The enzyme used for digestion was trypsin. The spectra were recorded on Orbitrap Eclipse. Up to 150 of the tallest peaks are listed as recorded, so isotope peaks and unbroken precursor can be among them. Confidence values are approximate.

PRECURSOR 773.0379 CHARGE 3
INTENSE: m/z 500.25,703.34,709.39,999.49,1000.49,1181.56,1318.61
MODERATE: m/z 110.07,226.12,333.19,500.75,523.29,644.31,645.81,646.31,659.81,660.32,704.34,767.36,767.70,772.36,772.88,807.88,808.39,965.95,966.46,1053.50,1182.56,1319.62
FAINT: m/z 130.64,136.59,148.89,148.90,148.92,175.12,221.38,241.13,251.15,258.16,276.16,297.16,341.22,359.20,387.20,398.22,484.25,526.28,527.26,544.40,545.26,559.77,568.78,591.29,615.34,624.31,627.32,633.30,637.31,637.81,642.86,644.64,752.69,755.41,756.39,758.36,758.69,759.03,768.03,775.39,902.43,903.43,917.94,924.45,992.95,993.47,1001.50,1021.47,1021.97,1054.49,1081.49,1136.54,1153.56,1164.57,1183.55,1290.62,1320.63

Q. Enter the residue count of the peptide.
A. It contains 21 residues.

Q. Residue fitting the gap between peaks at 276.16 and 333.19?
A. The residue mass of glycine (G) is 57.02, which matches the gap of 57.03.

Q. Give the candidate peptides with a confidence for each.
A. TREPPQSQEQHPQAPSGEGTR (confidence 0.99)

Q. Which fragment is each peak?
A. 175.12 y1, 276.16 y2, 333.19 y3, 703.34 y7, 902.43 y9, 999.49 y10, 500.25 y10++, 1136.54 y11, 568.78 y11++, 965.95 y18++, 644.31 y18+++, 258.16 b2, 387.20 b3, 484.25 b4, 924.45 b8, 1053.50 b9, 527.26 b9++, 1181.56 b10, 591.29 b10++, 1318.61 b11, 659.81 b11++, 807.88 b14++, 992.95 b18++, 1021.47 b19++, 559.77 y11-H2O++, 241.13 b2-NH3, 359.20 a3, 1153.56 a10, 1290.62 a11, 767.36 p-NH3+++, 226.12 int PQ, 297.16 int PQA, 110.07 H immonium, 500.75 y10++ M+1, 644.64 y18+++ M+1, 660.32 b11++ M+1, 704.34 y7 M+1, 767.70 p-NH3+++ M+1, 768.03 p-NH3+++ M+2, 808.39 b14++ M+1, 903.43 y9 M+1, 966.46 y18++ M+1, 1000.49 y10 M+1, 1001.50 y10 M+2, 1021.97 b19++ M+1, 1182.56 b10 M+1, 1319.62 b11 M+1, 1320.63 b11 M+2